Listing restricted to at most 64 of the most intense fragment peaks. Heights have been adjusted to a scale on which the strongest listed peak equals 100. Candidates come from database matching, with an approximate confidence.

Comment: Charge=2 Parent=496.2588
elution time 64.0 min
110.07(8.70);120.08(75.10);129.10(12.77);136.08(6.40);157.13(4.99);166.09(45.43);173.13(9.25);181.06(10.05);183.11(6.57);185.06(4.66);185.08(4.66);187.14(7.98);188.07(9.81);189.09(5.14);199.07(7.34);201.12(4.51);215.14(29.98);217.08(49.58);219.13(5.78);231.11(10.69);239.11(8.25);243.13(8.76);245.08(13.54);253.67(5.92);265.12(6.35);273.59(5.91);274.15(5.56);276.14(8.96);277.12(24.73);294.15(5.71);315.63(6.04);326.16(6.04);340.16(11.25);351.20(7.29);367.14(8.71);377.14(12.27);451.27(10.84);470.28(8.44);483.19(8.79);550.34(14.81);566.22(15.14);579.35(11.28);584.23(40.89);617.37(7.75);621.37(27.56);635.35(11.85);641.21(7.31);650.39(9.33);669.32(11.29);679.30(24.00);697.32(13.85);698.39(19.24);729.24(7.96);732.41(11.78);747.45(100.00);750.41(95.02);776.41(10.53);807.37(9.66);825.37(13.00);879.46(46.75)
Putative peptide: DEPAIKATF (0.85); else DEPALKATF (0.10)
Modified residues: none
Formula: C45H70N10O15
Theoretical neutral mass: 990.5022 Da
Intensity explained: 30%
Bonds covered: 4 of 8
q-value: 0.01
Neutral mass: 990.503 Da
Order not fixed by the main ion series: D1-E2, I5-T8
Peak labels, assuming the first: 747.45: y7; 120.08: imm F; 217.08: a2; 166.09: y1; 245.08: b2; 579.35: y5; 650.39: y6
Further peaks fit a co-eluting peptide: IEEAVRLY (2+), giving 243.13: b2; 451.27: y3; 550.34: y4; 621.37: y5; 698.39: b6; 750.41: y6; 879.46: y7

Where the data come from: Taxonomy: Homo sapiens. The sample: material: primary tumor tissue (large intestine); clinical group: colorectal adenocarcinoma; extract: HLA class I peptides (W6/32 immunoprecipitation). Protease digestion: not performed. MS instrument: Orbitrap Ascend.